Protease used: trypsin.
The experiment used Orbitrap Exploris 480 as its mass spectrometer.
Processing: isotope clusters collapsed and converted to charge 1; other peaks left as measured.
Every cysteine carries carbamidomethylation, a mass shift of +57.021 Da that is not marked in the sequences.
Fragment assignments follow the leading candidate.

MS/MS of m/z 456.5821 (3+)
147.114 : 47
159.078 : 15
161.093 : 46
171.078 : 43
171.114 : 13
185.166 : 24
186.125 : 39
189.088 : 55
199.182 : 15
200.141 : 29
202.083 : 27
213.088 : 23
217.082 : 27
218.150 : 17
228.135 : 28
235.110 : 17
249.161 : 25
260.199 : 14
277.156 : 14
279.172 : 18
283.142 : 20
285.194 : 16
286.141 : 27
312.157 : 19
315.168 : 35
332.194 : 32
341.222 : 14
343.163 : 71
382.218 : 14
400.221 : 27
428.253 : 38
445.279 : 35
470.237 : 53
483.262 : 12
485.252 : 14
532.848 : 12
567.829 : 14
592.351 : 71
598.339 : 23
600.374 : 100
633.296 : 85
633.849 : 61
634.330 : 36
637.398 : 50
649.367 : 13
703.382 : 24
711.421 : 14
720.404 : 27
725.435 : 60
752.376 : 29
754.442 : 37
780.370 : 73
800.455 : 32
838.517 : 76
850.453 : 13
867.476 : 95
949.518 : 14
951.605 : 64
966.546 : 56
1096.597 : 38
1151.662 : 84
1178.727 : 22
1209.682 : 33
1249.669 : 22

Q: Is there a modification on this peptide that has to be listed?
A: None to report.

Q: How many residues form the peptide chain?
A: 12 residues.

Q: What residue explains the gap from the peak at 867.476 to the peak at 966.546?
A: The gap amounts to 99.070; the matching residue is valine (V) at residue mass 99.068.

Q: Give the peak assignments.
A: y1 at 147.114, a2 at 189.088, y2-H2O at 200.141, b2 at 217.082, y2 at 218.150, int(GKV) at 285.194, y3-NH3 at 315.168, y3 at 332.194, int(DGKV) at 400.221, y4-NH3 at 428.253, y4 at 445.279, b5-H2O at 483.262, y5 at 592.351, y11++ at 633.849, y6-NH3 at 703.382, y6 at 720.404, y7-NH3 at 850.453, y7 at 867.476, y8-NH3 at 949.518, y8 at 966.546, y10 at 1151.662, y11-NH3 at 1249.669

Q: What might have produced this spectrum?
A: TDGKVFQFLNAK 99%

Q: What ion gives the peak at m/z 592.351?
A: The annotation at m/z 592.351 is y5, which stands for the last 5 residues (FLNAK), charge 1+.

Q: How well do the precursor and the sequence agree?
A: Using the theoretical m/z of 456.5821, one obtains an error of 0.0 ppm.